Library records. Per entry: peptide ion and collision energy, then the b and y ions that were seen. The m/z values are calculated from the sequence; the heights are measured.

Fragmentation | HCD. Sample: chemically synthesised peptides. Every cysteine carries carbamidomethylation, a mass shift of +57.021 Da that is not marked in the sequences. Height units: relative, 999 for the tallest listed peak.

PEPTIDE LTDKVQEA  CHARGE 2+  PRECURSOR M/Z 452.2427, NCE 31
215.139 [410] = b2+
219.098 [80] = y2+
343.198 [150] = b6++
345.177 [190] = y6++
347.156 [200] = y3+
407.719 [10] = b7++
446.225 [80] = y4+
458.261 [80] = b4+
557.329 [160] = b5+
574.320 [150] = y5+
685.388 [200] = b6+
689.346 [999] = y6+
790.394 [869] = y7+
814.430 [60] = b7+

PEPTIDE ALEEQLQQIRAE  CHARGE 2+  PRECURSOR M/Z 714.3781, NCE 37
148.060 [30] = y1+
185.128 [769] = b2+
219.098 [50] = y2+
314.171 [240] = b3+
375.199 [769] = y3+
443.214 [110] = b4+
488.283 [480] = y4+
493.275 [10] = y8++
571.272 [70] = b5+
616.341 [639] = y5+
684.356 [60] = b6+
744.400 [999] = y6+
812.415 [10] = b7+
857.484 [829] = y7+
985.543 [559] = y8+
1114.585 [509] = y9+
1243.628 [380] = y10+

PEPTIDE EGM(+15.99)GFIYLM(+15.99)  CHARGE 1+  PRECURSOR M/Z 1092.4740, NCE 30
166.053 [874] = y1+
279.137 [999] = y2+
334.107 [303] = b3+
442.201 [731] = y3+
538.197 [696] = b5+
555.285 [321] = y4+
814.344 [250] = b7+

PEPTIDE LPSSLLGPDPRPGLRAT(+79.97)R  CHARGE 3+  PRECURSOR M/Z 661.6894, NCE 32
175.119 [40] = y1+
211.144 [30] = b2+
298.176 [20] = b3+
385.208 [60] = b4+
498.292 [100] = b5+
552.295 [999] = y9++
611.376 [50] = b6+
668.398 [20] = b7+
686.846 [80] = y12++
743.388 [70] = y13++
799.930 [20] = y14++
843.446 [40] = y15++
880.477 [110] = b9+
886.962 [100] = y16++
935.488 [30] = y17++

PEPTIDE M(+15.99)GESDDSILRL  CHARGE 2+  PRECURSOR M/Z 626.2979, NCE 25
132.102 [20] = y1+
205.064 [509] = b2+
288.203 [320] = y2+
334.107 [589] = b3+
401.287 [280] = y3+
421.139 [110] = b4+
459.748 [20] = y8++
514.371 [120] = y4+
524.269 [20] = y9++
536.166 [110] = b5+
560.751 [490] = b10++
601.403 [260] = y5+
651.193 [100] = b6+
716.430 [270] = y6+
738.225 [40] = b7+
831.457 [300] = y7+
851.309 [60] = b8+
918.489 [999] = y8+
964.393 [60] = b9+
1047.532 [200] = y9+
1104.553 [200] = y10+